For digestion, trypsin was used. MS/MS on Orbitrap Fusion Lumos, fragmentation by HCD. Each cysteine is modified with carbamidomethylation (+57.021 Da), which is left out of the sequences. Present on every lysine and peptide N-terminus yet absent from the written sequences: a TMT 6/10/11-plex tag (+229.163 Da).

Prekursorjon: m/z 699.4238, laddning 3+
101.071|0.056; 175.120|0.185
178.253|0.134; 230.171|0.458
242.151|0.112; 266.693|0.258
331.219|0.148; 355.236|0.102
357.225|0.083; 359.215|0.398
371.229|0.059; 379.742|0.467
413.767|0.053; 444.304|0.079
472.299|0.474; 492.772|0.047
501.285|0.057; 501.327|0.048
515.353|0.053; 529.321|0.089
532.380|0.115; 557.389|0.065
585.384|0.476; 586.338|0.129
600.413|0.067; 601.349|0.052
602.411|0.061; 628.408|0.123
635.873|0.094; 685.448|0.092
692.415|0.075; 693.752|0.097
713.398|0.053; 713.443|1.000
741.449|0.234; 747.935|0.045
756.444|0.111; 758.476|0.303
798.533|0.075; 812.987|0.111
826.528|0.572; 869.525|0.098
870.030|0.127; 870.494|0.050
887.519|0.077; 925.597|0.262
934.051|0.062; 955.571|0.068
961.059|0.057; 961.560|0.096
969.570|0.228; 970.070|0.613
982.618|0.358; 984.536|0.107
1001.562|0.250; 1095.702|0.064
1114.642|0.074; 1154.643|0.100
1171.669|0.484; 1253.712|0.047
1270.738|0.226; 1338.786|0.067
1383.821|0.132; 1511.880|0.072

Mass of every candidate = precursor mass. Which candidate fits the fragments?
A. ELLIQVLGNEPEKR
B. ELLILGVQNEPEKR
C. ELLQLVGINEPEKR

C: ELLQLVGINEPEKR. b and y ions matched to peaks: 25 for A, 19 for B and 28 for C.

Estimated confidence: 99%
Peak labels:
m/z 713.443: b4
m/z 826.528: b5
m/z 1171.669: y8
m/z 585.384: b3
m/z 472.299: b2
m/z 379.742: y4++
m/z 230.171: cleaved tag
m/z 359.215: b1
m/z 982.618: b7
m/z 758.476: y4
m/z 925.597: b6
m/z 266.693: y2++
m/z 1001.562: y6
m/z 741.449: y4-NH3
m/z 1270.738: y9
m/z 175.120: y1
m/z 1383.821: y10
m/z 586.338: y8++
m/z 870.030: y13++ 13C
m/z 532.380: y2
m/z 242.151: internal-LQ
m/z 756.444: y11++
m/z 812.987: y12++
m/z 984.536: y6-NH3
m/z 355.236: internal-LLQ
m/z 1154.643: y8-NH3
m/z 869.525: y13++
m/z 693.752: p-NH3+++
m/z 635.873: y9++
m/z 685.448: a4
m/z 444.304: a2
m/z 887.519: y5
m/z 692.415: y10++
m/z 798.533: a5
m/z 1114.642: y7
m/z 1511.880: y11
m/z 1338.786: b10
m/z 557.389: a3
m/z 1095.702: b8
m/z 371.229: y4-NH3++
m/z 501.285: y6++
m/z 101.071: immonium Q
m/z 515.353: y2-NH3
m/z 870.494: y5-NH3
m/z 1253.712: y9-NH3
m/z 492.772: y6-NH3++
m/z 747.935: y11-NH3++